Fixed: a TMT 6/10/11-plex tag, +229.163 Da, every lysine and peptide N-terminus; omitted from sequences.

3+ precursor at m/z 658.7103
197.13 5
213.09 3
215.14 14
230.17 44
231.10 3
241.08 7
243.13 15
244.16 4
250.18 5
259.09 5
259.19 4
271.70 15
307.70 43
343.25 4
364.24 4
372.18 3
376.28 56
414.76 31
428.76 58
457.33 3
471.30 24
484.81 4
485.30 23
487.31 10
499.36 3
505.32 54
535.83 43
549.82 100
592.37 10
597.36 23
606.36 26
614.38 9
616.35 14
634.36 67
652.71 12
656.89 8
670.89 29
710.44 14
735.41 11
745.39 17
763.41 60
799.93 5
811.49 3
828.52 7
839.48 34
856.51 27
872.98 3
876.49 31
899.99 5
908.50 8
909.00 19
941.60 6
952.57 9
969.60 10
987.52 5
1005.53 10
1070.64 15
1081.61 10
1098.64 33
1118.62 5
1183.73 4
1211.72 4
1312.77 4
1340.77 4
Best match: IRDLELELEEEK (0.99)
Monoisotopic mass: 1973.1087 Da; Backbone bonds with an ion: 11 of 11; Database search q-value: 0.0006; Taxon: Drosophila melanogaster
Ion assignments: LE-CO internal (215.14), tag ion (230.17), EE-CO internal (231.10), EE-H2O internal (241.08), LE internal (243.13), y2-H2O++ (244.16), b2++ (250.18), EE internal (259.09), b3++ (307.70), b1 (343.25), b4++ (364.24), ELE internal (372.18), y1 (376.28), b5++ (428.76), b6++ (485.30), y2-H2O (487.31), b2 (499.36), y2 (505.32), b7++ (549.82), b3-NH3 (597.36), b8++ (606.36), b3 (614.38), y3-H2O (616.35), y3 (634.36), precursor-H2O+++ (652.71), b9++ (670.89), b4-NH3 (710.44), b10++ (735.41), y4-H2O (745.39), y4 (763.41), b11++ (799.93), a5 (828.52), b5-NH3 (839.48), b5 (856.51), y5 (876.49), a6 (941.60), b6-NH3 (952.57), b6 (969.60), y6-H2O (987.52), y6 (1005.53), a7 (1070.64), b7-NH3 (1081.61), b7 (1098.64), y7 (1118.62), a8 (1183.73), b8 (1211.72), a9 (1312.77), b9 (1340.77)

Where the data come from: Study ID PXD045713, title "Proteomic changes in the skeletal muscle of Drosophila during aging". Sample source (organism): Drosophila melanogaster. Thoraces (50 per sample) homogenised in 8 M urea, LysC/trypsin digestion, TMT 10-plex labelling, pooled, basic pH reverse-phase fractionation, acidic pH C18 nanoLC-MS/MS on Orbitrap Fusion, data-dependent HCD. Experimental condition: run type: fraction series; strain: w1118; material: thorax (skeletal muscle), male; mixed conditions: age 1 week and 8 weeks; fraction: 7. enzyme=trypsin. Recorded with HCD fragmentation (instrument: Orbitrap Fusion).